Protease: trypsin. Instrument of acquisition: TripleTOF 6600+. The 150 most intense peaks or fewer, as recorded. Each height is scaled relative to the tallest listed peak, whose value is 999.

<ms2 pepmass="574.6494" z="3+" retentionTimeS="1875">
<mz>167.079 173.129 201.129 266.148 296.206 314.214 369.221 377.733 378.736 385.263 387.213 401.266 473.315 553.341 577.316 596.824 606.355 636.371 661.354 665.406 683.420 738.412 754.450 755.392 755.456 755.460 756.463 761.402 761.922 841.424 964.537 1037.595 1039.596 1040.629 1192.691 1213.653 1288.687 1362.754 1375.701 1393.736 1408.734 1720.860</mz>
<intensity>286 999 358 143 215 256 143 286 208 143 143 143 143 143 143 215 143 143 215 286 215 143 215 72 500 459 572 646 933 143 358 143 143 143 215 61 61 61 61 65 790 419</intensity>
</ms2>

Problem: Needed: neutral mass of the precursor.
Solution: 1720.926 Da, where the mass equals 3 times (m/z − 1.00728).

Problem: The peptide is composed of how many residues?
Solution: It has 15 residues.

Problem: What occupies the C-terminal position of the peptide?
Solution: K, that is, lysine.

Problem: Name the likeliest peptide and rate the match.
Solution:
1. SLLSEVESQLYKPTK [99%]

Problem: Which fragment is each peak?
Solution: 173.129 is a2; 1408.734 is y12; 761.402 is y13^2; 964.537 is y8; 314.214 is b3; 596.824 is y10^2; 661.354 is y11^2; 473.315 is y4; 636.371 is y5